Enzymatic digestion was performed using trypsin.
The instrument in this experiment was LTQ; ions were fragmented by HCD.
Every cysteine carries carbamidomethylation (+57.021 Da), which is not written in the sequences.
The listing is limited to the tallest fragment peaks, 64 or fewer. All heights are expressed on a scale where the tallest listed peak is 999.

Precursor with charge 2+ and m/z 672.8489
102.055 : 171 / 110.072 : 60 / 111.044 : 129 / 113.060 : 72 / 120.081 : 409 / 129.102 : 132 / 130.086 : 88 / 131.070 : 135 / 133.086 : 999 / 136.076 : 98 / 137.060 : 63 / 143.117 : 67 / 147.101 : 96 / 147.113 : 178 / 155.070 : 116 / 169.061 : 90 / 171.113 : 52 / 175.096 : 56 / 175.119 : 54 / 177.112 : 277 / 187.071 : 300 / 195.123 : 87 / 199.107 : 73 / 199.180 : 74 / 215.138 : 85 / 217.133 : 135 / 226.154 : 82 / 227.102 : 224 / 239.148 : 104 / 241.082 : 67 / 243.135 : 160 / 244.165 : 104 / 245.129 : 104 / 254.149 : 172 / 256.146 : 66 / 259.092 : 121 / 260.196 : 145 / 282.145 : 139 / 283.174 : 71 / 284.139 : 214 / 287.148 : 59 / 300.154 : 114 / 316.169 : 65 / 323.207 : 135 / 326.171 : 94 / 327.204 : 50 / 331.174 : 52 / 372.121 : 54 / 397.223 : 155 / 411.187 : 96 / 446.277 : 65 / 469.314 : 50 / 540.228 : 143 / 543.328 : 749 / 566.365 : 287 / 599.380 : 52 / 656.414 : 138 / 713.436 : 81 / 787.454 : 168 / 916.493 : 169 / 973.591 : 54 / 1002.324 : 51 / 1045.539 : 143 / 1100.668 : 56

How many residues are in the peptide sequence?
11 residues in total.

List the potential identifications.
* EGLEEMLPWLK 99%

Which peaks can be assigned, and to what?
* 147.113 = y(1)
* 260.196 = y(2)
* 446.277 = y(3)
* 543.328 = y(4)
* 656.414 = y(5)
* 787.454 = y(6)
* 916.493 = y(7)
* 1045.539 = y(8)
* 187.071 = b(2)
* 300.154 = b(3)
* 129.102 = y(1)-H2O
* 130.086 = y(1)-NH3
* 169.061 = b(2)-H2O
* 282.145 = b(3)-H2O
* 411.187 = b(4)-H2O
* 540.228 = b(5)-H2O
* 102.055 = a(1)
* 397.223 = int. LPW

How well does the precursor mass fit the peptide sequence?
Expected m/z 672.8470; deviation +2.8 ppm.